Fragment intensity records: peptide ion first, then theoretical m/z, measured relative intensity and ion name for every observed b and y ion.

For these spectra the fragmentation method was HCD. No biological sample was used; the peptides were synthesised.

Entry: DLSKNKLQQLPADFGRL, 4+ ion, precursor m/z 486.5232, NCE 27
132.102, 24 [y1];
229.118, 25 [b2];
246.650, 23 [y4^2];
288.203, 2 [y2];
304.164, 5 [y5^2];
316.150, 4 [b3];
345.224, 82 [y3];
352.533, 6 [b9^3];
388.208, 11 [y7^2];
390.228, 3 [b10^3];
400.237, 1 [b7^2];
422.579, 3 [b11^3];
464.267, 3 [b8^2];
492.293, 81 [y4];
528.296, 47 [b9^2];
543.314, 2 [y14^3];
572.325, 2 [y15^3];
584.838, 100 [b10^2];
607.320, 87 [y5];
668.883, 18 [b12^2];
678.357, 23 [y6];
726.396, 32 [b13^2];
775.410, 12 [y7];
927.526, 3 [b8];
1168.668, 3 [b10]

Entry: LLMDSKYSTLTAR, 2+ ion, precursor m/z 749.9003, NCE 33
175.119, 28 [y1];
227.175, 48 [b2];
246.156, 2 [y2];
347.204, 7 [y3];
460.288, 7 [y4];
470.267, 4 [y8^2];
473.243, 7 [b4];
513.783, 17 [y9^2];
560.275, 2 [b5];
561.336, 8 [y5];
571.296, 15 [y10^2];
636.816, 44 [y11^2];
648.367, 50 [y6];
688.370, 3 [b6];
693.358, 23 [y12^2];
811.431, 100 [y7];
939.526, 28 [y8];
1026.558, 39 [y9];
1141.585, 42 [y10];
1272.625, 42 [y11]

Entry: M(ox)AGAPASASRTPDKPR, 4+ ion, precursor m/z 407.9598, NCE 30
175.119, 6 [y1];
219.080, 9 [b2];
272.172, 14 [y2];
276.101, 7 [b3];
343.193, 5 [y9^3];
347.138, 32 [b4];
372.204, 13 [y10^3];
395.883, 3 [y11^3];
400.267, 22 [y3];
428.234, 40 [y12^3];
444.191, 7 [b5];
478.767, 34 [y8^2];
514.286, 45 [y9^2];
515.294, 6 [y4];
557.802, 100 [y10^2];
593.320, 31 [y11^2];
641.847, 17 [y12^2]

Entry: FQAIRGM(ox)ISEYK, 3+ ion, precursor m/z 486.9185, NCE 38
147.113, 81 [y1];
276.134, 29 [b2];
310.176, 100 [y2];
347.171, 3 [b3];
439.219, 5 [y3];
526.251, 17 [y4];
575.290, 2 [b10^2];
592.311, 23 [y10^2];
639.335, 5 [y5];
843.392, 3 [y7]